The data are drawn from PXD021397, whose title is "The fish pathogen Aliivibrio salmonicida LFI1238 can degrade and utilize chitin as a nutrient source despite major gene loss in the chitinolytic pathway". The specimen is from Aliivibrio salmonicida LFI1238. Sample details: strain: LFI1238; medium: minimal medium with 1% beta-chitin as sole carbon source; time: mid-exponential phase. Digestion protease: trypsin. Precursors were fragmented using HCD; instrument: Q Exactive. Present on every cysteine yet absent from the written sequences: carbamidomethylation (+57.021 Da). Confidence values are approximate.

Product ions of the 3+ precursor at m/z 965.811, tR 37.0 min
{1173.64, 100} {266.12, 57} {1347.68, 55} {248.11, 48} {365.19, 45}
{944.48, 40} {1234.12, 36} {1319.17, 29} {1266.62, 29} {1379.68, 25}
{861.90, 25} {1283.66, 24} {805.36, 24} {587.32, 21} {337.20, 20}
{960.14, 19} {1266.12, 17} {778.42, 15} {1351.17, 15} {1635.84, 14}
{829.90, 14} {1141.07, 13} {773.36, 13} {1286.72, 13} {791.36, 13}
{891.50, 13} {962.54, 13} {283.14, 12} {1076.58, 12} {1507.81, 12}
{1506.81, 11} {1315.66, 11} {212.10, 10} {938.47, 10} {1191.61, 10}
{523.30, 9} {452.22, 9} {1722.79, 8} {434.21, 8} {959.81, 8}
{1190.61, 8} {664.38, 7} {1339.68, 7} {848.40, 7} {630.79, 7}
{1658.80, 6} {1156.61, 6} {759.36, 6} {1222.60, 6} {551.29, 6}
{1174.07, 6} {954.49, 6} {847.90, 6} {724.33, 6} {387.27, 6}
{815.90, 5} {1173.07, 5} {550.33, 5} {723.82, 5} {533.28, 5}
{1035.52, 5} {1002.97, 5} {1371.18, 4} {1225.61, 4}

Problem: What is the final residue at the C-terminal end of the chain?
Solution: The residue is arginine (R).

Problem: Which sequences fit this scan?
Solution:
1. HGAVSVM(ox)QYRDEGYLPNALNNYLVR - 0.99

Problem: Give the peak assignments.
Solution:
- y10, 1173.64
- b3, 266.12
- y24-CH4SO++, 1347.68
- b3-H2O, 248.11
- b4, 365.19
- precursor-CH4SO+++, 944.48
- y21-CH4SO++, 1234.12
- y23-CH4SO++, 1319.17
- y21++ 13C, 1266.62
- y24++, 1379.68
- b15++, 861.90
- y22-CH4SO++, 1283.66
- b14++, 805.36
- y10++, 587.32
- a4, 337.20
- precursor-NH3+++, 960.14
- y21++, 1266.12
- y6, 778.42
- y23++, 1351.17
- y14, 1635.84
- y19-CH4SO++, 1141.07
- y11, 1286.72
- y7, 891.50
- y8, 962.54
- int. PNA, 283.14
- y9, 1076.58
- y13 13C, 1507.81
- y13, 1506.81
- y22++, 1315.66
- int. PN, 212.10
- a6, 523.30
- b5, 452.22
- b15, 1722.79
- b5-H2O, 434.21
- precursor-H2O+++, 959.81
- y20-CH4SO++, 1190.61
- y5, 664.38
- b11++, 630.79
- b15-CH4SO, 1658.80
- y10-NH3, 1156.61
- y20++, 1222.60
- b6, 551.29
- b13++ 13C, 724.33
- y3, 387.27
- y19++, 1173.07
- y4, 550.33
- b13++, 723.82
- b6-H2O, 533.28
- y17++, 1035.52
- b18++, 1002.97
- y24-NH3++, 1371.18

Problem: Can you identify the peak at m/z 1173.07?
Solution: The m/z 1173.07 peak is y19++, meaning the last 19 residues (MQYRDEGYLPNALNNYLVR), charge 2+.

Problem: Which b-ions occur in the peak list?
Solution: b3, b4, b5, b6, b11, b13, b14, b15 and b18.

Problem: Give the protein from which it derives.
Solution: Glutamate--tRNA ligase (gltX, B6EJQ3), residues 245 to 269.